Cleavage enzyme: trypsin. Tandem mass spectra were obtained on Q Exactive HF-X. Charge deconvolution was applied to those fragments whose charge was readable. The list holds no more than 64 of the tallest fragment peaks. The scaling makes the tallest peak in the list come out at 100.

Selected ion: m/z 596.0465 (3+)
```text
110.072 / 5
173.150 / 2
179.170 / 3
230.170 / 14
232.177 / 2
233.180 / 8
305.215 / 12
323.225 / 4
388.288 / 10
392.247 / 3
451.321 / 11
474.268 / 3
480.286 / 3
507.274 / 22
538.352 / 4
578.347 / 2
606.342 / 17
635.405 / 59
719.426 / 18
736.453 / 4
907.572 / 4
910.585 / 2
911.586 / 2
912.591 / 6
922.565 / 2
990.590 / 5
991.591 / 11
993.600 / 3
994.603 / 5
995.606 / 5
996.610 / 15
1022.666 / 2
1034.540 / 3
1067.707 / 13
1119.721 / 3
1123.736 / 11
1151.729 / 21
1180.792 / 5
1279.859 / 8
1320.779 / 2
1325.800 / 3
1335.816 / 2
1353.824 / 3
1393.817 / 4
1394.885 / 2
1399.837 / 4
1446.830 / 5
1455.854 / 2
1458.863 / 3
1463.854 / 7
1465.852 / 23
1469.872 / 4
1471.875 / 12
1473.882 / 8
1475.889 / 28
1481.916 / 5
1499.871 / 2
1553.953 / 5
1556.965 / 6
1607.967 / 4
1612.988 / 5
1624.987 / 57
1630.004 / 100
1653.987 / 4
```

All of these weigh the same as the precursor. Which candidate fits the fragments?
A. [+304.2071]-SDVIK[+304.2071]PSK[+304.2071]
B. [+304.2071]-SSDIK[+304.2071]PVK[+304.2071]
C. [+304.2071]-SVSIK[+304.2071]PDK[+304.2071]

A = [+304.2071]-SDVIK[+304.2071]PSK[+304.2071]. Tally of matched b and y ions: 13 for A, 4 for B and 6 for C.

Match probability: 99%
Labelled peaks: 451.321 = y1; 538.352 = y2; 635.405 = y3; 1067.707 = y4; 1180.792 = y5; 1279.859 = y6; 1394.885 = y7; 392.247 = b1; 507.274 = b2; 606.342 = b3; 719.426 = b4; 1151.729 = b5; 1335.816 = b7; 578.347 = a3; 1123.736 = a5; 305.215 = whole tag